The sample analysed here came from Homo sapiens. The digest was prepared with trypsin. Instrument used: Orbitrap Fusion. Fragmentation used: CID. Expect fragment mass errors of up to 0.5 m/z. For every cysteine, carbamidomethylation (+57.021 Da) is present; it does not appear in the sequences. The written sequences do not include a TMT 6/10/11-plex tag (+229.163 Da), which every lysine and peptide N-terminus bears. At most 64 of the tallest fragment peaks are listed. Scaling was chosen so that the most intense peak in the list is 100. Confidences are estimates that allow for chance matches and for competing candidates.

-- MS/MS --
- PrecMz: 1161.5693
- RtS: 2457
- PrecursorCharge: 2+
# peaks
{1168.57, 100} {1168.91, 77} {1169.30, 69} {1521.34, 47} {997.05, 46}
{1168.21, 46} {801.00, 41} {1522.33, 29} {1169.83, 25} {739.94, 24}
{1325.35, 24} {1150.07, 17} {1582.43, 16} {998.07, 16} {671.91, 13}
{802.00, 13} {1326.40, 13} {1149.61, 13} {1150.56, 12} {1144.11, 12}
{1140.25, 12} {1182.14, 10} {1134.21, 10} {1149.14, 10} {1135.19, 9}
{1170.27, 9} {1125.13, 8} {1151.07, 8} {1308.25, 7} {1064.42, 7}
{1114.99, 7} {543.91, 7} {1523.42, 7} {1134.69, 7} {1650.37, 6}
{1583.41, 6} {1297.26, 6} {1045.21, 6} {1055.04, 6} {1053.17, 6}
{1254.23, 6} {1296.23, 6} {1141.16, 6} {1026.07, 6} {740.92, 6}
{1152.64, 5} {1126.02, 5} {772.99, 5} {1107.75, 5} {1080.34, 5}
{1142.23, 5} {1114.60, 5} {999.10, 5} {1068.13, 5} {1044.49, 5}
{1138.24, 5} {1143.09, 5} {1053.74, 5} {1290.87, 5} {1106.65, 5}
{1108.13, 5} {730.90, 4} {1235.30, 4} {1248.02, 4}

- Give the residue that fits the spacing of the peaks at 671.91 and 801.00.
  With a residue mass of 129.04, glutamate (E) matches the gap of 129.09.

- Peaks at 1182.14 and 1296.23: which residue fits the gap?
  It works out to 114.09, which fits asparagine (N) (residue mass 114.04).

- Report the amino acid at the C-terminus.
  That is arginine (R).

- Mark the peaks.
  739.94 -> y6; 997.05 -> y8; 1068.13 -> y9; 1125.13 -> y10; 1182.14 -> y11; 1296.23 -> y12; 1521.34 -> y14; 1650.37 -> y15; 543.91 -> b3; 671.91 -> b4; 801.00 -> b5; 1026.07 -> b7; 1140.25 -> b8; 1254.23 -> b10; 1325.35 -> b11; 1582.43 -> b13; 1108.13 -> y10-NH3; 1308.25 -> b11-NH3; 772.99 -> a5; 1297.26 -> a11; 740.92 -> y6 isotope; 802.00 -> b5 isotope; 998.07 -> y8 isotope; 1126.02 -> y10 isotope; 1141.16 -> b8 isotope; 1326.40 -> b11 isotope; 1522.33 -> y14 isotope; 1583.41 -> b13 isotope

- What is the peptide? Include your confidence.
  - SVQQEPQNGGAPCPPLEER [99%]

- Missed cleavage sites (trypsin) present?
  Zero.

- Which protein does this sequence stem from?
  Somatomedin-B and thrombospondin type-1 domain-containing protein (SBSPON, Q8IVN8), residues 100 to 118.